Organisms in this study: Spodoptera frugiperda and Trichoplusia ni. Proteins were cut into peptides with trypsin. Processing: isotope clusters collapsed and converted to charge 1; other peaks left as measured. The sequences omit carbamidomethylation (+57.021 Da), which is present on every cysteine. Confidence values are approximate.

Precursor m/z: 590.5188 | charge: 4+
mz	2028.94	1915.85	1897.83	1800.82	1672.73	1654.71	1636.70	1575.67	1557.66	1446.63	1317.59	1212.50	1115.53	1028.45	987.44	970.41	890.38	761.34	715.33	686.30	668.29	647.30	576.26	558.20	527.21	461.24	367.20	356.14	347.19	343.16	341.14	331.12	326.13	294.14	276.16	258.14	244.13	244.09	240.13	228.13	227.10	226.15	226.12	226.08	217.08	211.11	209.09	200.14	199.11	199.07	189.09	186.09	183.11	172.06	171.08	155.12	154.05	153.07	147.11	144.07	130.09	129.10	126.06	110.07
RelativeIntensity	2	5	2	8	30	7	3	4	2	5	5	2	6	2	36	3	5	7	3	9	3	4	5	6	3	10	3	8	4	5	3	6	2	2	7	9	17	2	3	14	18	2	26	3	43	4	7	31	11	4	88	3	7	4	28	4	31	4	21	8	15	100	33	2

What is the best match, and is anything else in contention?
SENLDKPEESDKPENADNAEK (99%)

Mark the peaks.
129.10  y1-H2O
130.09  y1-NH3
147.11  y1
186.09  internal NA
189.09  a2
199.07  b2-H2O
199.11  internal PE-CO
200.14  internal NL-CO
209.09  internal PE-H2O
217.08  b2
226.15  internal KP
227.10  internal PE
228.13  internal NL
244.09  internal EN
244.13  internal DK
258.14  y2-H2O
276.16  y2
331.12  b3
341.14  internal PEN
343.16  internal NLD
347.19  y3
356.14  internal PEE
461.24  y4
527.21  internal PENAD
558.20  internal PEESD
576.26  y5
647.30  y6
686.30  internal PEESDK
761.34  y7
890.38  y8
970.41  y9-NH3
987.44  y9
1115.53  y10
1317.59  y12
1446.63  y13
1557.66  y14-H2O
1575.67  y14
1654.71  y15-H2O
1672.73  y15
1800.82  y16
1897.83  y17-H2O
1915.85  y17
2028.94  y18